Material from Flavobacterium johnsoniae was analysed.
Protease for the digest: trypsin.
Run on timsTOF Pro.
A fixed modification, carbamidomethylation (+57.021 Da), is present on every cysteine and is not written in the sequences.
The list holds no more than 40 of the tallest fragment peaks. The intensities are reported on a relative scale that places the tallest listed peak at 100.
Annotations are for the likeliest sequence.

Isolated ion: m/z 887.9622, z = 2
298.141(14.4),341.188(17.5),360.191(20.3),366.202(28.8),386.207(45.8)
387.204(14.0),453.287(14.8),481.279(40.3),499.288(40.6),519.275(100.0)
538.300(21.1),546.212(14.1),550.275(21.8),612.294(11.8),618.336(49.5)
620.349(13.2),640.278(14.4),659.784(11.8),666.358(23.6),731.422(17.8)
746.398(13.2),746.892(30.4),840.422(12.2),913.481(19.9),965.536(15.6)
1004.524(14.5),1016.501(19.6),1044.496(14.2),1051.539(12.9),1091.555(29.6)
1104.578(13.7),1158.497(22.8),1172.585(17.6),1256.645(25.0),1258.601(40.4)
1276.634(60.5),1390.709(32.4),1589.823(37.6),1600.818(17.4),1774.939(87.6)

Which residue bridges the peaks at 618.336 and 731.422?
The gap comes to 113.086. The residue that fits is leucine or isoleucine (L/I), residue mass 113.084.

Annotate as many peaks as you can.
y4: 519.275
y5 +V: 618.336
y6 +L: 731.422
y9 +SDA: 1004.524
y10 +S: 1091.555
y12 +GQ: 1276.634
y15 +VTL: 1589.823
b5: 386.207
b6 +L: 499.288
b12: 1044.496
b14 +LV: 1256.645
b17 +NMV: 1600.818
y12-H2O: 1258.601
b6-H2O: 481.279
b7-H2O: 538.300
b8-H2O: 666.358
b10-H2O: 840.422
a12: 1016.501

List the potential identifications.
  GGAVTLGQSSDALVNMVR (prob. 99%)

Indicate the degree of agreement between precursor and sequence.
m/z calculated: 887.9594. Resulting error: +3.1 ppm.

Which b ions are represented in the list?
b5, b6, b12, b14 and b17.